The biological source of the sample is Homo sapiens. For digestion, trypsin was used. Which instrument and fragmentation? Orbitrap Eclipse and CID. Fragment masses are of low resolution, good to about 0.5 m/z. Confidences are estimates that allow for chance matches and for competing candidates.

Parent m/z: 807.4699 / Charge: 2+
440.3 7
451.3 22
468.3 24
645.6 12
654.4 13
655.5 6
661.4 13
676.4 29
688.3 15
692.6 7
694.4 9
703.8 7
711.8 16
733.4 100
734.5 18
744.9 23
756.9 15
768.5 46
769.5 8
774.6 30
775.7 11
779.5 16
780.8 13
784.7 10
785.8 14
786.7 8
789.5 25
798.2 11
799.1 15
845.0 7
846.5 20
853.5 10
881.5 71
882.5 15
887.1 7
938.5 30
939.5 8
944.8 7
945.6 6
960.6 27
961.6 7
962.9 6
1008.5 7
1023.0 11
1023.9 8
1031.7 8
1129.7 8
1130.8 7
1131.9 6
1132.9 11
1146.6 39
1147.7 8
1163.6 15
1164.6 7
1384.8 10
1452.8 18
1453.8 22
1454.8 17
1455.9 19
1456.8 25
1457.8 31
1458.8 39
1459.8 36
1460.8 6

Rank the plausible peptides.
(+304.21)-YWNIGPQK(+304.21) 0.99

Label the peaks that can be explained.
- a1, 440.3
- y1, 451.3
- b1, 468.3
- b2, 654.4
- b2 iso1, 655.5
- y3, 676.4
- y4, 733.4
- y4 iso1, 734.5
- b3, 768.5
- b3 iso1, 769.5
- y5, 846.5
- a4, 853.5
- b4, 881.5
- b4 iso1, 882.5
- b5, 938.5
- b5 iso1, 939.5
- y6, 960.6
- y6 iso1, 961.6
- y7-NH3, 1129.7
- y7-NH3 iso1, 1130.8
- y7, 1146.6
- y7 iso1, 1147.7
- b7, 1163.6
- b7 iso1, 1164.6

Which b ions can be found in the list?
b1, b2, b3, b4, b5 and b7.

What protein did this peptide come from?
Beta-galactosidase-1-like protein 3 (GLB1L3, Q8NCI6), residues 610 to 617; number of other genes with the same peptide: 1.

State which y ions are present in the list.
y1, y3, y4, y5, y6 and y7.

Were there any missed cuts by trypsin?
No site was missed.